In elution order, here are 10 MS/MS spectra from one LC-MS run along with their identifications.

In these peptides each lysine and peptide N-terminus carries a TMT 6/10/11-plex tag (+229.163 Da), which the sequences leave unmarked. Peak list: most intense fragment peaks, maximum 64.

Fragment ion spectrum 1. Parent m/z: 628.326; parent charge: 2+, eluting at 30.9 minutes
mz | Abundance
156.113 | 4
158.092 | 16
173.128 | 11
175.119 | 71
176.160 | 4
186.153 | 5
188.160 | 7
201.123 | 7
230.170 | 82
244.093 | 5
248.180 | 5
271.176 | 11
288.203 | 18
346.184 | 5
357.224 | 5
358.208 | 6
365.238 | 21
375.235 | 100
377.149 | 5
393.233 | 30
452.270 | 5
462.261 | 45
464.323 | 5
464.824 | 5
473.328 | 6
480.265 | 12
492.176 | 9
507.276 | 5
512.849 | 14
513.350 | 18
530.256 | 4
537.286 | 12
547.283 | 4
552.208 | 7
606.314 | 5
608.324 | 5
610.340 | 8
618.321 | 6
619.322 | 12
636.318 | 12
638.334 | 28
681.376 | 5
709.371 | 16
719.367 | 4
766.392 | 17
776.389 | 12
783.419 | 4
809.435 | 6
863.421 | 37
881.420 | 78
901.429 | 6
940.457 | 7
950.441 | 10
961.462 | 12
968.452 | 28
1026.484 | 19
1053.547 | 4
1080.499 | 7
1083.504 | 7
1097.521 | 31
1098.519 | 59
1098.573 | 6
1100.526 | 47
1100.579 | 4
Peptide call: YSGTAGDSLR
Est. probability: 0.99
Mods: only the fixed ones
Ions assigned: y1-NH3 at 158.092 | int(SL-CO) at 173.128 | y1 at 175.119 | int(SL) at 201.123 | tag ion at 230.170 | int(AGD) at 244.093 | y2-NH3 at 271.176 | y2 at 288.203 | y3-H2O at 357.224 | y3-NH3 at 358.208 | a1 at 365.238 | y3 at 375.235 | b1 at 393.233 | a2 at 452.270 | b2 at 480.265 | y5-NH3 at 530.256 | b3 at 537.286 | y5 at 547.283 | a4 at 610.340 | y6 at 618.321 | parent-H2O++ at 619.322 | b4 at 638.334 | a5 at 681.376 | b5 at 709.371 | y7 at 719.367 | b6 at 766.392 | y8 at 776.389 | y9 at 863.421 | b7 at 881.420 | a8 at 940.457 | b8-H2O at 950.441 | b8 at 968.452

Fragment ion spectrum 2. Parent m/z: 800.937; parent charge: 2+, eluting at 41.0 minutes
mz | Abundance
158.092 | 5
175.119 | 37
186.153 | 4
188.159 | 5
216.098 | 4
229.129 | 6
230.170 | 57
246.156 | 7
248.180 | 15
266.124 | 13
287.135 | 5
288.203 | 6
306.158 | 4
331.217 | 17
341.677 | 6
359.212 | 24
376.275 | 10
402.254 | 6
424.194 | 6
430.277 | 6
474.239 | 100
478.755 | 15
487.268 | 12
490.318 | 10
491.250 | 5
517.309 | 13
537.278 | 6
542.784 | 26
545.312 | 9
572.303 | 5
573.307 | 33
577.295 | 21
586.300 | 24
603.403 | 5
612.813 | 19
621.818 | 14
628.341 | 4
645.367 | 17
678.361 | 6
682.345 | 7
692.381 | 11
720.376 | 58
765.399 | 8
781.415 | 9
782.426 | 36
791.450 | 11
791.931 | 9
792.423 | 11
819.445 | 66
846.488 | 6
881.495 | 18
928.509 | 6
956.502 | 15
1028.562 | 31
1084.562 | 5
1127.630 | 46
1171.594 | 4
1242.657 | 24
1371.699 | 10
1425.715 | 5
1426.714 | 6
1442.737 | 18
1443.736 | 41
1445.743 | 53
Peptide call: EDVFVHQSAIAR
Est. probability: 0.99
Mods: only the fixed ones
Ions assigned: y1-NH3 at 158.092 | y1 at 175.119 | int(QS) at 216.098 | y2-NH3 at 229.129 | tag ion at 230.170 | y2 at 246.156 | int(HQ) at 266.124 | int(QSA) at 287.135 | a1 at 331.217 | b1 at 359.212 | int(HQSA) at 424.194 | y4 at 430.277 | b2 at 474.239 | b6++ at 478.755 | y5 at 517.309 | b7++ at 542.784 | a3 at 545.312 | b3 at 573.307 | b8-H2O++ at 577.295 | b8++ at 586.300 | b9-H2O++ at 612.813 | b9++ at 621.818 | y6-NH3 at 628.341 | y6 at 645.367 | b10++ at 678.361 | a4 at 692.381 | b4 at 720.376 | y7-NH3 at 765.399 | y7 at 782.426 | a5 at 791.450 | parent-H2O++ at 791.931 | parent-NH3++ at 792.423 | b5 at 819.445 | y8 at 881.495 | a6 at 928.509 | b6 at 956.502 | y9 at 1028.562 | b7 at 1084.562 | y10 at 1127.630 | b8 at 1171.594 | y11 at 1242.657

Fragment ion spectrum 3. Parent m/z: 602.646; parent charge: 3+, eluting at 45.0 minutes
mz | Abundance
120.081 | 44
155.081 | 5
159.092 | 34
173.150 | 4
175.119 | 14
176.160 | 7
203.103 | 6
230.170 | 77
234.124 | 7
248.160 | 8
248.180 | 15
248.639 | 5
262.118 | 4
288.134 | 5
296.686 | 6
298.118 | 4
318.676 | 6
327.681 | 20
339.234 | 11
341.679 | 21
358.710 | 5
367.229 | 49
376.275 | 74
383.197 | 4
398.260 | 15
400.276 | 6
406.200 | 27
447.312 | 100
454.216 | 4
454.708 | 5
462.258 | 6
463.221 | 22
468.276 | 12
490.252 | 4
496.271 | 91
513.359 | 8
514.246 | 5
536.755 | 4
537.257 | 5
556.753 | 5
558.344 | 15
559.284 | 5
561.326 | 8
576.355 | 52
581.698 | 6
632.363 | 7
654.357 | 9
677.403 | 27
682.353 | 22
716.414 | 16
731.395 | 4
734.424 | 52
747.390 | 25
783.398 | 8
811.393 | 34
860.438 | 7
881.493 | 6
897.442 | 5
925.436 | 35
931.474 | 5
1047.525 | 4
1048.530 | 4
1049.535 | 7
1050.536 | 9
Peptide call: HEWENFGTEAK
Est. probability: 0.99
Mods: only the fixed ones
Ions assigned: F immonium at 120.081 | W immonium at 159.092 | tag ion at 230.170 | int(NF-CO) at 234.124 | b2++ at 248.639 | int(NF) at 262.118 | a1 at 339.234 | b3++ at 341.679 | y5-H2O++ at 358.710 | b1 at 367.229 | y1 at 376.275 | b4++ at 406.200 | y2 at 447.312 | b5-H2O++ at 454.216 | b5-NH3++ at 454.708 | b5++ at 463.221 | a2 at 468.276 | b2 at 496.271 | b6++ at 536.755 | b6++ M+1 at 537.257 | b7-NH3++ at 556.753 | y3-H2O at 558.344 | y3 at 576.355 | a3 at 654.357 | y4 at 677.403 | b3 at 682.353 | y5-H2O at 716.414 | y5 at 734.424 | a4 at 783.398 | b4 at 811.393 | y6 at 881.493 | a5 at 897.442 | b5 at 925.436

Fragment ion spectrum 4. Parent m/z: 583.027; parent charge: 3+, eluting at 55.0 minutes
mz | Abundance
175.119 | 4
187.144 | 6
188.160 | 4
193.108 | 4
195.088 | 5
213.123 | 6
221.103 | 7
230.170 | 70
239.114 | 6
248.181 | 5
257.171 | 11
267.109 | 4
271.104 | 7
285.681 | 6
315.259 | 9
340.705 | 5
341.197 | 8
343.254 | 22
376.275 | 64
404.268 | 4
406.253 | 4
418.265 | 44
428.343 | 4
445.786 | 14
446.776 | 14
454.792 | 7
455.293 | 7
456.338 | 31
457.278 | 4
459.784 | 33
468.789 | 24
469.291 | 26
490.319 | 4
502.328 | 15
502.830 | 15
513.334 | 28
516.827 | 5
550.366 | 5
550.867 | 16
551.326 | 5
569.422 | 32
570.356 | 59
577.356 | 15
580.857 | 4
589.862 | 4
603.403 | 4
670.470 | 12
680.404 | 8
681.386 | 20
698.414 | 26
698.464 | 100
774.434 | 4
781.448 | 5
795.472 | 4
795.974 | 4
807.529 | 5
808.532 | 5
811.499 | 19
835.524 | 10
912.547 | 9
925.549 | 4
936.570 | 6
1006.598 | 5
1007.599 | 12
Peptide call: LILEHTLQGHK
Est. probability: 0.99
Mods: only the fixed ones
Ions assigned: int(GH) at 195.088 | int(HT-H2O) at 221.103 | tag ion at 230.170 | int(HT) at 239.114 | y2++ at 257.171 | int(EH) at 267.109 | y3++ at 285.681 | a1 at 315.259 | y4-NH3++ at 341.197 | b1 at 343.254 | y1 at 376.275 | y5++ at 406.253 | b5++ at 418.265 | a2 at 428.343 | b2 at 456.338 | b6-H2O++ at 459.784 | b6++ at 468.789 | b6++ M+1 at 469.291 | y2 at 513.334 | b3 at 569.422 | y3 at 570.356 | a4 at 670.470 | y4-H2O at 680.404 | y4-NH3 at 681.386 | y4 at 698.414 | b4 at 698.464 | a5 at 807.529 | y5 at 811.499 | b5 at 835.524 | y6 at 912.547 | b6 at 936.570

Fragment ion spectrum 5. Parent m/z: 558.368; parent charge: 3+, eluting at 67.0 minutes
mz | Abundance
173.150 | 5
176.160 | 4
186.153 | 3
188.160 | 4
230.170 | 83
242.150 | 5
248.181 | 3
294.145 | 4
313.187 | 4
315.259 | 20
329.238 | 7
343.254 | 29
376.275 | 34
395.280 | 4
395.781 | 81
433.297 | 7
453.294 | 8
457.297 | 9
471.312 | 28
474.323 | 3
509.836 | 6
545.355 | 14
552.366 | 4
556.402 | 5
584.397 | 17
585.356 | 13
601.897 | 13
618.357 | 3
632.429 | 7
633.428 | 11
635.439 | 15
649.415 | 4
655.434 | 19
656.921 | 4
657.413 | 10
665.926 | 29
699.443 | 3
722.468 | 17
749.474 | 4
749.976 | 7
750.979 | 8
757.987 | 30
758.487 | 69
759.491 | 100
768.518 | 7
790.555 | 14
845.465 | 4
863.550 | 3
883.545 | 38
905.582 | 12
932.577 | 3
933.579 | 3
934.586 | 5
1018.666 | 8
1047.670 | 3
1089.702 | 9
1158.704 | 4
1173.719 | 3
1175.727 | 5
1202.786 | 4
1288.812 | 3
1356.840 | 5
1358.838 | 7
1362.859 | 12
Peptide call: IQLAIDGKK
Est. probability: 0.98
Mods: only the fixed ones
Ions assigned: tag ion at 230.170 | int(QL) at 242.150 | int(QLA) at 313.187 | a1 at 315.259 | b1 at 343.254 | y1 at 376.275 | y3++ at 395.781 | y4++ at 453.294 | b2 at 471.312 | y5++ at 509.836 | y6++ at 545.355 | parent-H2O+++ at 552.366 | a3 at 556.402 | b3 at 584.397 | y7++ at 601.897 | b8++ at 649.415 | b4 at 655.434 | y8-H2O++ at 656.921 | y8-NH3++ at 657.413 | y8++ at 665.926 | b5 at 768.518 | y3 at 790.555 | b6 at 883.545 | y4 at 905.582 | y5 at 1018.666 | y6 at 1089.702 | y7 at 1202.786

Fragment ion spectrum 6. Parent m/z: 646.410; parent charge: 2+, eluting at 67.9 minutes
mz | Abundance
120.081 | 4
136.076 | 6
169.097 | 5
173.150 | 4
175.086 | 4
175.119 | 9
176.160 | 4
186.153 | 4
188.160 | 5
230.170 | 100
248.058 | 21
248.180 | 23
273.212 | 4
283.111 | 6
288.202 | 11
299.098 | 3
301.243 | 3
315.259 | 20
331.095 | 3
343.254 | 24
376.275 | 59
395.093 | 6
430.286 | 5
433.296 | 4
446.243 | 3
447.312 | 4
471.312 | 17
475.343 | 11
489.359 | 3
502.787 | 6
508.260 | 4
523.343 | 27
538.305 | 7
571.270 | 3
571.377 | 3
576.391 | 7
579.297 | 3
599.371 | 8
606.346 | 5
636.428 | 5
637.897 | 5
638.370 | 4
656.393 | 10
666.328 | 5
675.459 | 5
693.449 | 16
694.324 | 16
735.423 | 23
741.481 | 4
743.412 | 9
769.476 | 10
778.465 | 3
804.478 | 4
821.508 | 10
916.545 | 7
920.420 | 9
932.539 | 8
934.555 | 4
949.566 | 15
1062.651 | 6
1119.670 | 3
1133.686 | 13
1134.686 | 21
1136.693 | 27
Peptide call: IQQGLFK
Est. probability: 0.99
Mods: only the fixed ones
Ions assigned: F immonium at 120.081 | tag ion at 230.170 | a1 at 315.259 | b1 at 343.254 | y1 at 376.275 | b2 at 471.312 | y2 at 523.343 | a3 at 571.377 | b3 at 599.371 | y3 at 636.428 | parent-NH3++ at 637.897 | b4 at 656.393 | y4 at 693.449 | a5 at 741.481 | b5 at 769.476 | y5-NH3 at 804.478 | y5 at 821.508 | b6 at 916.545 | y6-NH3 at 932.539 | y6 at 949.566

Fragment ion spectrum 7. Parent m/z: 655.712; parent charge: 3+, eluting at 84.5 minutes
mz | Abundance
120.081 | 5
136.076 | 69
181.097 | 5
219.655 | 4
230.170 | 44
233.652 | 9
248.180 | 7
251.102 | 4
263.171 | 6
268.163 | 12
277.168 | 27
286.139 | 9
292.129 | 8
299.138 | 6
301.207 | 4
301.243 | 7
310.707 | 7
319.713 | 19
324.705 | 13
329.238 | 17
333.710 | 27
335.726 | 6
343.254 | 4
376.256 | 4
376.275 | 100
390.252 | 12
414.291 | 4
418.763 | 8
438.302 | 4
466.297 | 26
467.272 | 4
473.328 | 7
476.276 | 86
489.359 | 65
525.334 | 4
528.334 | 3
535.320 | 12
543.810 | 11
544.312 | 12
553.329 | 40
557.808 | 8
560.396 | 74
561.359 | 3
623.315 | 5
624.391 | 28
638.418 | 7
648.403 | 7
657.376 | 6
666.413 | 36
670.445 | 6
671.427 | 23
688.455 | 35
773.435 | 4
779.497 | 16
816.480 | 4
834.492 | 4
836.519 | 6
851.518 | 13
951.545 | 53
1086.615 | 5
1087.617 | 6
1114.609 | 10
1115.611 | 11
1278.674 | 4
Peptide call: VHSLLGDYYQAIK
Est. probability: 0.99
Mods: only the fixed ones
Ions assigned: Y immonium at 136.076 | tag ion at 230.170 | b2++ at 233.652 | b3-H2O++ at 268.163 | b3++ at 277.168 | int(LGD) at 286.139 | int(YQ) at 292.129 | a1 at 301.243 | b4-H2O++ at 324.705 | b1 at 329.238 | b4++ at 333.710 | y1 at 376.275 | b5++ at 390.252 | b6++ at 418.763 | a2 at 438.302 | b2 at 466.297 | b7-H2O++ at 467.272 | b7++ at 476.276 | y2 at 489.359 | a3 at 525.334 | b3-H2O at 535.320 | b3 at 553.329 | b8++ at 557.808 | y3 at 560.396 | a4 at 638.418 | b4-H2O at 648.403 | b4 at 666.413 | y4-H2O at 670.445 | y4-NH3 at 671.427 | y4 at 688.455 | b5 at 779.497 | y5-NH3 at 834.492 | b6 at 836.519 | y5 at 851.518 | b7 at 951.545 | a8 at 1086.615 | a8 M+1 at 1087.617 | b8 at 1114.609 | b8 M+1 at 1115.611

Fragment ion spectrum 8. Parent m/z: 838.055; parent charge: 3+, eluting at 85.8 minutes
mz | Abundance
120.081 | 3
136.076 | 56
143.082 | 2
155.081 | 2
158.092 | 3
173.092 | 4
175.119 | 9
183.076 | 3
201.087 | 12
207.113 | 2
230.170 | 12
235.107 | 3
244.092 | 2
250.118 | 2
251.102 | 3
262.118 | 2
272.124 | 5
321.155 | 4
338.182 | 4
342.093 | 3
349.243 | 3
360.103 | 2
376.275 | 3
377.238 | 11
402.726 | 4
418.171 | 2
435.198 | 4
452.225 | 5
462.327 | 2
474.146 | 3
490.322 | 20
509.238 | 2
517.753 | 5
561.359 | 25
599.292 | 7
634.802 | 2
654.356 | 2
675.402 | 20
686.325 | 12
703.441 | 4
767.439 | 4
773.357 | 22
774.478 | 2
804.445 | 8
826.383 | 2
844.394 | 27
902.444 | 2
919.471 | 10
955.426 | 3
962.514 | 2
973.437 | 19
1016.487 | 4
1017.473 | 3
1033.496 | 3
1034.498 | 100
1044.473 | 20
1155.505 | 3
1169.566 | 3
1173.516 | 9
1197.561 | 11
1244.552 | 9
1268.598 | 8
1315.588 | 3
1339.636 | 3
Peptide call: FLANEDDYAAEAEASSFNYR
Est. probability: 0.99
Mods: only the fixed ones
Ions assigned: F immonium at 120.081 | Y immonium at 136.076 | int(AA) at 143.082 | y1-NH3 at 158.092 | int(AE-CO) at 173.092 | y1 at 175.119 | int(AE-H2O) at 183.076 | int(AE) at 201.087 | int(YA-CO) at 207.113 | tag ion at 230.170 | int(YA) at 235.107 | int(NE) at 244.092 | int(FN) at 262.118 | int(AAE) at 272.124 | y2-NH3 at 321.155 | y2 at 338.182 | int(EDD-H2O) at 342.093 | a1 at 349.243 | int(EDD) at 360.103 | b1 at 377.238 | y3-NH3 at 435.198 | y3 at 452.225 | a2 at 462.327 | int(NEDD) at 474.146 | b2 at 490.322 | b3 at 561.359 | y4 at 599.292 | b4 at 675.402 | y5 at 686.325 | y6 at 773.357 | b5 at 804.445 | y7-H2O at 826.383 | y7 at 844.394 | b6-NH3 at 902.444 | b6 at 919.471 | y8-H2O at 955.426 | y8 at 973.437 | b7-H2O at 1016.487 | b7-NH3 at 1017.473 | b7 at 1034.498 | y9 at 1044.473 | y10-H2O at 1155.505 | a8 at 1169.566 | y10 at 1173.516 | b8 at 1197.561 | y11 at 1244.552 | b9 at 1268.598 | y12 at 1315.588 | b10 at 1339.636

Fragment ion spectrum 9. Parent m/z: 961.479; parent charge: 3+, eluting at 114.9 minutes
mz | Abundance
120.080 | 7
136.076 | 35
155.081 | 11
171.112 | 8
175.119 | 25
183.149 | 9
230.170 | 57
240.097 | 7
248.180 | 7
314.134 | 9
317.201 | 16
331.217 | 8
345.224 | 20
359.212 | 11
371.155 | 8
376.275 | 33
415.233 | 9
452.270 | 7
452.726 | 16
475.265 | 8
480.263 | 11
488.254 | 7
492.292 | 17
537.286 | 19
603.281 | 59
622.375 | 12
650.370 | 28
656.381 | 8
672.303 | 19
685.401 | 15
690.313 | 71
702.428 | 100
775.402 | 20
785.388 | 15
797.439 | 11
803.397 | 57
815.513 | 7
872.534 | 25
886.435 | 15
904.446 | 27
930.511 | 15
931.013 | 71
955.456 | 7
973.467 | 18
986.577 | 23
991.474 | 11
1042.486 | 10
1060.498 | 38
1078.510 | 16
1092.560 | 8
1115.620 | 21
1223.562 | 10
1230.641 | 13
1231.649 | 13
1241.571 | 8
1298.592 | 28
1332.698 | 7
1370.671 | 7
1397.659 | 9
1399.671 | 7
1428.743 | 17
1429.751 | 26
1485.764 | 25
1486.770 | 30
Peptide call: EEDSITSSYGVGPTDENGLPLFGIR
Est. probability: 0.99
Mods: only the fixed ones
Ions assigned: F immonium at 120.080 | Y immonium at 136.076 | int(GP) at 155.081 | int(GL) at 171.112 | y1 at 175.119 | tag ion at 230.170 | int(PTD) at 314.134 | a1 at 331.217 | y3 at 345.224 | b1 at 359.212 | int(GPTD) at 371.155 | int(PLFG) at 415.233 | y4-NH3 at 475.265 | b2 at 488.254 | y4 at 492.292 | b3 at 603.281 | b4-H2O at 672.303 | y6-NH3 at 685.401 | b4 at 690.313 | y6 at 702.428 | a5 at 775.402 | b5-H2O at 785.388 | b5 at 803.397 | y7 at 815.513 | y8 at 872.534 | b6-H2O at 886.435 | b6 at 904.446 | b7-H2O at 973.467 | y9 at 986.577 | b7 at 991.474 | b8-H2O at 1060.498 | b8 at 1078.510 | y10 at 1115.620 | b9-H2O at 1223.562 | y11 at 1230.641 | y11 M+1 at 1231.649 | b9 at 1241.571 | b10 at 1298.592 | b11 at 1397.659 | y13 at 1428.743 | y13 M+1 at 1429.751 | y14 at 1485.764 | y14 M+1 at 1486.770

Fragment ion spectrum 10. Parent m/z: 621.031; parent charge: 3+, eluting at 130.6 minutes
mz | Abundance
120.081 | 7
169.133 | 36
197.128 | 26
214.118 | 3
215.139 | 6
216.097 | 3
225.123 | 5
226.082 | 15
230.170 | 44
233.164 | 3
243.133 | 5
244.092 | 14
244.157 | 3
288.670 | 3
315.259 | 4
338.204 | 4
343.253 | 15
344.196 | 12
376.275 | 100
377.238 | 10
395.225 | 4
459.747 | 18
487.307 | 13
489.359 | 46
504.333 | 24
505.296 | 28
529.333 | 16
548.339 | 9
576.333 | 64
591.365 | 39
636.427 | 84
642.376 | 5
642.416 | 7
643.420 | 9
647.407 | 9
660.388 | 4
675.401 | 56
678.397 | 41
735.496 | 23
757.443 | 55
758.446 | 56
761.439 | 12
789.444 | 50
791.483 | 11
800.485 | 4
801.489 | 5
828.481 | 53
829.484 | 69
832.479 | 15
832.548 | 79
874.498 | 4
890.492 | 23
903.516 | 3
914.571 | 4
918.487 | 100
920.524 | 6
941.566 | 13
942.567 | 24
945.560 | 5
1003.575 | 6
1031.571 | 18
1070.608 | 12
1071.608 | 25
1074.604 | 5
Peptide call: LWLDAIELSSQK
Est. probability: 0.99
Mods: only the fixed ones
Ions assigned: tag ion at 230.170 | y2-NH3++ at 244.157 | a1 at 315.259 | b1 at 343.253 | y1 at 376.275 | y2-NH3 at 487.307 | y2 at 504.333 | b2 at 529.333 | y3 at 591.365 | b3 at 642.416 | y4-H2O at 660.388 | y4 at 678.397 | b4 at 757.443 | y5 at 791.483 | a5 at 800.485 | b5 at 828.481 | y6 at 920.524 | b6 at 941.566 | b7 at 1070.608

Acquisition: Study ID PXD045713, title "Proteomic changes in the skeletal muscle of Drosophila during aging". Organism(s): Drosophila melanogaster. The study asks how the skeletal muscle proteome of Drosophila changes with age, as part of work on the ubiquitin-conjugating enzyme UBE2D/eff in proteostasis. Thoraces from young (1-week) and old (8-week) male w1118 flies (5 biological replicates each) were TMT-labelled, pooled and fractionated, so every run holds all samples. The sample: run type: fraction series; strain: w1118; material: thorax (skeletal muscle), male; mixed conditions: age 1 week and 8 weeks; fraction: 10. Digestion: trypsin. MS instrument: Orbitrap Fusion | fragmentation: HCD.